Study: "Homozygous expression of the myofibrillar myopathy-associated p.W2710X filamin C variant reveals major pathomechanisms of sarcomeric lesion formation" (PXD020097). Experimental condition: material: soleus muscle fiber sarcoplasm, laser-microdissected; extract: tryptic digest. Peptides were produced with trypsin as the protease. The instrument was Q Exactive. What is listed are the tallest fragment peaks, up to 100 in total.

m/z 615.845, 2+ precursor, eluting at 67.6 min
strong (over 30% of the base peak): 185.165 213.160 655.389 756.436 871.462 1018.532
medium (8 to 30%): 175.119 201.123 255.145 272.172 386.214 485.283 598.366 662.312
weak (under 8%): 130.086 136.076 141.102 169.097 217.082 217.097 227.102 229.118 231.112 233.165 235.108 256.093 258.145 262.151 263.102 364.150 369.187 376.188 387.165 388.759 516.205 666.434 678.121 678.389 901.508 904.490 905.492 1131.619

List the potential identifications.
VLFDTGLVNPR
Estimated confidence: 99%

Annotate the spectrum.
175.12 = y1, 185.17 = a2, 213.16 = b2, 217.08 = int DT, 235.11 = int FD-CO, 255.15 = y2-NH3, 263.10 = int FD, 272.17 = y2, 364.15 = int FDT, 369.19 = y3-NH3, 376.19 = int LFD, 386.21 = y3, 485.28 = y4, 598.37 = y5, 655.39 = y6, 756.44 = y7, 871.46 = y8, 1018.53 = y9, 1131.62 = y10

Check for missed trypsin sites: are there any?
Missed cleavages: none.